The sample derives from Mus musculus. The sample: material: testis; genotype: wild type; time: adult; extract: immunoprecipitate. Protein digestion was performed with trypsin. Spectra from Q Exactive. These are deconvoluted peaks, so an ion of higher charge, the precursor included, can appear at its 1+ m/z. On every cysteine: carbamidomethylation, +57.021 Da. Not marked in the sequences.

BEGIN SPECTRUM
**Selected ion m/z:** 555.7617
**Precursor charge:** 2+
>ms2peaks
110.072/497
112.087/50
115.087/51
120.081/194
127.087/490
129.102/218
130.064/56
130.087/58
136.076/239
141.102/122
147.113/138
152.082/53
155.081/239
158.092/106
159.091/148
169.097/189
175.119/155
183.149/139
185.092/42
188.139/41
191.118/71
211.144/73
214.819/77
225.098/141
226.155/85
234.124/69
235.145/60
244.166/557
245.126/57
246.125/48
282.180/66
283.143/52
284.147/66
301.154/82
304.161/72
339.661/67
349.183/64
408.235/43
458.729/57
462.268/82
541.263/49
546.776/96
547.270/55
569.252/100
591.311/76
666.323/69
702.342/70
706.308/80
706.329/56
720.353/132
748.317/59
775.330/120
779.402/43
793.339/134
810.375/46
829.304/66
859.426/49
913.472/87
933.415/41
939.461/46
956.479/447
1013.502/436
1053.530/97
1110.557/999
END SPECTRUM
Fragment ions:
ion	m/z
b2 +HS	225.098
b5 +ALC	569.252
b6 +H	706.308
b7 +S	793.339
b7-H2O	775.330
H immonium	110.072
W immonium	159.091
Leading candidate: HSALCHSWL (possible)
Measured neutral mass: 1109.509 Da